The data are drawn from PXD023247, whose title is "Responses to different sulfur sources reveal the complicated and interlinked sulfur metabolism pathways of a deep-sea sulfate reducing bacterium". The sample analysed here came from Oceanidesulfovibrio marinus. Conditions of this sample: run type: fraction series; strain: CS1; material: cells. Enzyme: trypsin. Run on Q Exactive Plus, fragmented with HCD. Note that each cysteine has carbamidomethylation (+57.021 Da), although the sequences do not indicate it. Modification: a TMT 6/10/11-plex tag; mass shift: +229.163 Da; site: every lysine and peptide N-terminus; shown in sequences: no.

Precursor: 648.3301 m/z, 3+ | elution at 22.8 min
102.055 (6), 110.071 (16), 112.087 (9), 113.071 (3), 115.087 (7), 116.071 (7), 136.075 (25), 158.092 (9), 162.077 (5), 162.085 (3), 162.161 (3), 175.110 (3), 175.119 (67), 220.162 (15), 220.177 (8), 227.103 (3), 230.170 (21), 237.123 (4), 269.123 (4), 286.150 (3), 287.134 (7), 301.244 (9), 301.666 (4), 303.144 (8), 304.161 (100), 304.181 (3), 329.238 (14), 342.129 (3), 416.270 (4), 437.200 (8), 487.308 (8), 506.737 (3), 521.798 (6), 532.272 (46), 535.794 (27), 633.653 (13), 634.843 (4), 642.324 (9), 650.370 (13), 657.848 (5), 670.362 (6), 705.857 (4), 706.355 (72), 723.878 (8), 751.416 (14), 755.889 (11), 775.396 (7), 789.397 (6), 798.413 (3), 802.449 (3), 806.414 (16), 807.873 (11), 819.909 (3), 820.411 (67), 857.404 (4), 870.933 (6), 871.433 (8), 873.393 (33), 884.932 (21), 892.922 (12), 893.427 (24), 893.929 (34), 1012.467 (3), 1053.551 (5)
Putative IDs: {"VSAYTYRPEDVEER": "99%"}
Modified residues: only the fixed ones
Chemical formula: C82[13C]4H132N21[15N]O29
Precursor mass error: +2.6 ppm
Explained intensity: 70%
Cleavages seen: 10 of 13
Protein: Uncharacterized protein (DQK91_13300, A0A6P1ZIF1)
Observed mass: 1941.968 Da
Fragment matches: 102.055 = E immonium, 112.087 = R-NH3 immonium, 136.075 = Y immonium, 158.092 = y1-NH3, 175.119 = y1, 227.103 = int. PE, 230.170 = intact tag, 286.150 = y2-H2O, 287.134 = y2-NH3, 301.244 = a1, 304.161 = y2, 329.238 = b1, 342.129 = int. PED, 416.270 = b2, 437.200 = y7(2+), 487.308 = b3, 506.737 = y8-NH3(2+), 532.272 = y4, 535.794 = b7(2+), 642.324 = prec-H2O(3+), 650.370 = b4, 706.355 = b10(2+), 751.416 = b5, 755.889 = b11(2+), 807.873 = y13(2+), 820.411 = b12(2+), 873.393 = y7, 884.932 = b13(2+), 1012.467 = y8-NH3, 1053.551 = b7-NH3